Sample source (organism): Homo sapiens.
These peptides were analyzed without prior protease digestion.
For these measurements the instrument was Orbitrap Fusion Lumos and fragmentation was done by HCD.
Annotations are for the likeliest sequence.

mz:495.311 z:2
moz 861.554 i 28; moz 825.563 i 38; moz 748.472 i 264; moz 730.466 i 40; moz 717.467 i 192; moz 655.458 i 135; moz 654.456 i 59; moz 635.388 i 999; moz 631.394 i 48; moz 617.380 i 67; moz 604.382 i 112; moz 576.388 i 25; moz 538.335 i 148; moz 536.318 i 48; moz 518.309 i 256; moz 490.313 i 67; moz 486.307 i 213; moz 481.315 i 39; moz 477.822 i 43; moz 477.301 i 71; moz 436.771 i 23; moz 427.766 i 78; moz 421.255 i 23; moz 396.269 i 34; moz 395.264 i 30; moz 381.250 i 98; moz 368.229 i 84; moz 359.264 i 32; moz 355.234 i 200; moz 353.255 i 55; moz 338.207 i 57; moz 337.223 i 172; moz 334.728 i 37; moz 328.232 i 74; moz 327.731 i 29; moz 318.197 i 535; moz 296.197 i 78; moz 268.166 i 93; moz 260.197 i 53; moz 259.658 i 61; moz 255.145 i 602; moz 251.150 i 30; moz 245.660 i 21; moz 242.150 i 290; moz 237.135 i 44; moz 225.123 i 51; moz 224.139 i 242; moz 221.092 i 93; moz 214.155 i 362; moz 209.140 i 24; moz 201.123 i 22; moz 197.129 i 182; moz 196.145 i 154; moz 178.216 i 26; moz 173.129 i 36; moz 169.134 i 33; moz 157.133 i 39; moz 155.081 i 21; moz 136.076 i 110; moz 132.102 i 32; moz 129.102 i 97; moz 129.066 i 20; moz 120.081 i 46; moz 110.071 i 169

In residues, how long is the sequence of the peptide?
Residue count: 9.

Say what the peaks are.
255.145 y2 +HV, 368.229 y3 +I, 481.315 y4 +L, 538.335 y5 +G, 635.388 y6 +P, 318.197 y6^2, 748.472 y7 +L, 861.554 y8 +L, 242.150 b2 +QL, 355.234 b3 +L, 436.771 b8^2, 237.135 y2-H2O, 224.139 b2-H2O, 225.123 b2-NH3, 337.223 b3-H2O, 338.207 b3-NH3, 604.382 b6-H2O, 717.467 b7-H2O, 427.766 b8-H2O^2, 214.155 a2, 486.307 parent-H2O^2, 155.081 internal-PG, 251.150 internal-IH, 268.166 internal-LPG, 381.250 internal-LLPG, 421.255 internal-GLIH, 518.309 internal-PGLIH, 110.071 immonium H

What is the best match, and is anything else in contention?
QLLPGLIHV
Est. probability: 99%

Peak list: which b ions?
b2, b3 and b8.